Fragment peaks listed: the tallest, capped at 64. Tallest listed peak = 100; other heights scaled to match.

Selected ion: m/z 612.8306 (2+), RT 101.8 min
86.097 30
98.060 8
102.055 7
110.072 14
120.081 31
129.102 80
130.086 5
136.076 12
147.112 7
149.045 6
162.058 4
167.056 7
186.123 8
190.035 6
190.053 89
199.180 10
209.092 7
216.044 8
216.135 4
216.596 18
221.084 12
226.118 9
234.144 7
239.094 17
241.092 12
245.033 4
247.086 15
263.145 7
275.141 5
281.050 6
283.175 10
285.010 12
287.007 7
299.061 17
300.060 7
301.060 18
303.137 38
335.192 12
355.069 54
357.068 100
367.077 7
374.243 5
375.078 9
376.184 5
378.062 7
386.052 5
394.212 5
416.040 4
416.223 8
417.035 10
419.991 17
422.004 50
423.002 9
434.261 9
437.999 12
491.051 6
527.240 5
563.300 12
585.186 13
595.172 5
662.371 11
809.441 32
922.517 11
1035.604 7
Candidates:
1. [Acetyl]-M[Oxidation]LLFVEVTSK 99%
Modifications: acetylation on the N-terminus and oxidation on M1; Elemental formula: C56H93N11O17S; Calculated mass: 1223.6472 Da; Mass error: -0.4 ppm; Explained intensity: 40%; Species: Mus musculus
Labelled peaks:
86.097: immonium L/I
102.055: immonium E
120.081: immonium F
129.102: y1-H2O
130.086: y1-NH3
147.112: y1
162.058: a1
190.053: b1
216.135: y2-H2O
234.144: y2
275.141: a2
303.137: b2
335.192: y3
374.243: int LLF
376.184: int FVE
416.223: b3
434.261: y4
809.441: y7
922.517: y8
1035.604: y9

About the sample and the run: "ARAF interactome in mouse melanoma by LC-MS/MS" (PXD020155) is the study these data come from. Organism(s): Mus musculus. Conditions of this sample: strain: NRAS-mutated mouse melanoma cells; material: cultured melanoma cells; medium: HAM F-12 with 10% fetal bovine serum; extract: anti-ARAF immunoprecipitation, on-bead tryptic digest. The digesting enzyme was trypsin. Measured on Q Exactive HF-X (HCD).